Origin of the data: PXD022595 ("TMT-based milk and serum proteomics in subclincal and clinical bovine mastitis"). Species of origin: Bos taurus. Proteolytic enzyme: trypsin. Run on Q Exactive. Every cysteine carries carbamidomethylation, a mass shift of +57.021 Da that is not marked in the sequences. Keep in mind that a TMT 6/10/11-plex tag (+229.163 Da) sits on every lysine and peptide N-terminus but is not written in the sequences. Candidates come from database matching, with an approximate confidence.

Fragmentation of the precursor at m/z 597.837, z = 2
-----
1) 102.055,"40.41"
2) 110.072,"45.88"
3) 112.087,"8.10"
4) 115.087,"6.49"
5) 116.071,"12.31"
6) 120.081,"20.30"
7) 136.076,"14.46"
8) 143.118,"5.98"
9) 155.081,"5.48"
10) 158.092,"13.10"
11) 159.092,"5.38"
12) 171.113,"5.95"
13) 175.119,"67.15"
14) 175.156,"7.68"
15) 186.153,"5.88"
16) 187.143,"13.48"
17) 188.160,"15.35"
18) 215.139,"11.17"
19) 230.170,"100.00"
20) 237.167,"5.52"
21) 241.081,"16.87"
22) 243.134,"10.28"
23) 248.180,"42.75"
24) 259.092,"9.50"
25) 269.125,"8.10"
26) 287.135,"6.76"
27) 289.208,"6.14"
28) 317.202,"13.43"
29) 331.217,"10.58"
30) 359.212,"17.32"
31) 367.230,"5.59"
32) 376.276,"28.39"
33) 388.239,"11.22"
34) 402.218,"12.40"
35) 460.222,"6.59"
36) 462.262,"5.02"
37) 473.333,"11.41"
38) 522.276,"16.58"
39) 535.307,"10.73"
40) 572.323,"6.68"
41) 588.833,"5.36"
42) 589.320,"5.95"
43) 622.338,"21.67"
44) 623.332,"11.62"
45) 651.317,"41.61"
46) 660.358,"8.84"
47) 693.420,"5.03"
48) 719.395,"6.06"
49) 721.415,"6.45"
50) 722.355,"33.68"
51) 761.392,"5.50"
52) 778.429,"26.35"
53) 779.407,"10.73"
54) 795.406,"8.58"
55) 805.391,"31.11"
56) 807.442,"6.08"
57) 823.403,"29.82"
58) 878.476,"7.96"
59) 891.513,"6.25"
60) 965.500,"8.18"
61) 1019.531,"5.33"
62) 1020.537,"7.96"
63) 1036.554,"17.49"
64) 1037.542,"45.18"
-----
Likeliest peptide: SAFSVGLER, 99%
Share of listed intensity explained: 37%
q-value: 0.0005
Taxon: Bos taurus
Explained peaks: 102.055 is immonium E, 112.087 is immonium R-NH3, 120.081 is immonium F, 158.092 is y1-NH3+, 175.119 is y1+, 230.170 is whole tag, 287.135 is y2-NH3+, 289.208 is a1+, 317.202 is b1+, 388.239 is b2+, 535.307 is b3+, 588.833 is p-H2O++, 589.320 is p-NH3++, 622.338 is b4+, 721.415 is b5+, 778.429 is b6+, 807.442 is y7+, 878.476 is y8+, 891.513 is b7+